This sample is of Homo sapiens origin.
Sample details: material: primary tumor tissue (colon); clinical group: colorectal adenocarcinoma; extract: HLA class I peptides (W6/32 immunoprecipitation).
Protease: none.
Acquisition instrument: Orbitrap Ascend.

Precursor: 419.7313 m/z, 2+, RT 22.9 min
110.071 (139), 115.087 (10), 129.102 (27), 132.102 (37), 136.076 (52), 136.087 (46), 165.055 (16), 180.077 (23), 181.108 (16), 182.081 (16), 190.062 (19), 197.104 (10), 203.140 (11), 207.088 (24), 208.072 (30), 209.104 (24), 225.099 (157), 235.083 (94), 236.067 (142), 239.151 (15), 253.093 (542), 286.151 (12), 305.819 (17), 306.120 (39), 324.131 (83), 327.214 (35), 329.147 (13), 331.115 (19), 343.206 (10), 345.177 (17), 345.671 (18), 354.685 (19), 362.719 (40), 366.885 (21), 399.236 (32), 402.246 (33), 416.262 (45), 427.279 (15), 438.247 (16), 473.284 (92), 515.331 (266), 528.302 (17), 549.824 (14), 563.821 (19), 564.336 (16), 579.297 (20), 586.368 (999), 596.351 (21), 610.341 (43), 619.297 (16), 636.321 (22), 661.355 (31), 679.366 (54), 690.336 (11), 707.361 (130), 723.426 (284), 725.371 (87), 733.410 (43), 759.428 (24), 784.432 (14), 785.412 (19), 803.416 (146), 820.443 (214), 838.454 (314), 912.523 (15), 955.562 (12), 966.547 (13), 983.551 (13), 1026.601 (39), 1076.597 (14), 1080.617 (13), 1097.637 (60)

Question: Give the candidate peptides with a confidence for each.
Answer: DHAVRGAL (confidence 99%)

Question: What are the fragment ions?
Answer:
| m/z | ion |
|---|---|
| 586.368 | y6 |
| 253.093 | b2 |
| 838.454 | p |
| 723.426 | y7 |
| 515.331 | y5 |
| 225.099 | a2 |
| 110.071 | imm H |
| 707.361 | b7 |
| 235.083 | b2-H2O |
| 324.131 | b3 |
| 679.366 | a7 |
| 416.262 | y4 |
| 306.120 | b3-H2O |
| 132.102 | y1 |
| 327.214 | internal AVR |
| 399.236 | y4-NH3 |
| 209.104 | internal HA |
| 636.321 | b6 |
| 579.297 | b5 |
| 345.671 | b7-NH3++ |
| 345.177 | b7-H2O++ |
| 619.297 | b6-NH3 |
| 181.108 | internal HA-CO |
| 690.336 | b7-NH3 |
| 203.140 | y2 |